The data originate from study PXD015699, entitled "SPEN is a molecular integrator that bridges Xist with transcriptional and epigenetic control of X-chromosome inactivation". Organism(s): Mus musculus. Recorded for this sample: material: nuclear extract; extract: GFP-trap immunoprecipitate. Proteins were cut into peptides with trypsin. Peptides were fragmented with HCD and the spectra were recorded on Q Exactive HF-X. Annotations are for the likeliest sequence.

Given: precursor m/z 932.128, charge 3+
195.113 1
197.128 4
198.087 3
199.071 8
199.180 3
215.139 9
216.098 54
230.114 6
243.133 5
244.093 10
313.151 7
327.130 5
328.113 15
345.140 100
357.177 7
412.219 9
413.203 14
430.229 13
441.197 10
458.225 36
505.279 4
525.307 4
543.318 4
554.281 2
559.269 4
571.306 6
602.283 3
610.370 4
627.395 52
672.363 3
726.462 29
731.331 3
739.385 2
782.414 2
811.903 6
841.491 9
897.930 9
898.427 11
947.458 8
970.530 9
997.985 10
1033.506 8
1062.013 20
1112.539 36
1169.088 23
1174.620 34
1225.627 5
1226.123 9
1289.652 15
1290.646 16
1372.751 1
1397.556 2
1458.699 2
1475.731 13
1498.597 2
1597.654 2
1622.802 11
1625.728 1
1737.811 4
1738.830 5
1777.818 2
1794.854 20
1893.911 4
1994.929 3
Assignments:
627.40 y5
726.46 y6 +V
841.49 y7 +D
970.53 y8 +E
1174.62 y10 +GF
1289.65 y11 +D
1475.73 y12 +W
1622.80 y13 +F
811.90 y13++
1737.81 y14 +D
1794.85 y15 +G
897.93 y15++
1893.91 y16 +V
947.46 y16++
997.99 y17++ +T
1033.51 y18++ +A
1062.01 y19++ +G
1112.54 y20++ +T
1169.09 y21++ +I
1225.63 y22++ +I
216.10 b2 +TN
345.14 b3 +E
458.23 b4 +I
571.31 b5 +I
672.36 b6 +T
610.37 y5-NH3
1458.70 y12-NH3
1777.82 y15-NH3
198.09 b2-H2O
199.07 b2-NH3
327.13 b3-H2O
328.11 b3-NH3
441.20 b4-NH3
554.28 b5-NH3
782.41 b8-H2O
430.23 a4
543.32 a5
197.13 internal-VP
215.14 internal-IT
230.11 internal-TGA
243.13 internal-EI
244.09 internal-NE
357.18 internal-NEI
898.43 y15++ isotope
1226.12 y22++ isotope
1290.65 y11 isotope
Peptide call: TNEIITGATVGDFWDGFEDVPNRLK, probability 99%
Elemental formula: C125H188N32O41; Matched intensity: 91%; Bonds covered: 18 of 24; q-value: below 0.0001; Protein match: Lysine-specific demethylase 3A (Kdm3a, Q6PCM1); Protein positions: 1011-1035; Species: Mus musculus; Observed mass: 2793.362 Da; Order not fixed by the main ion series: T1-N2, G16-F17, P21-K25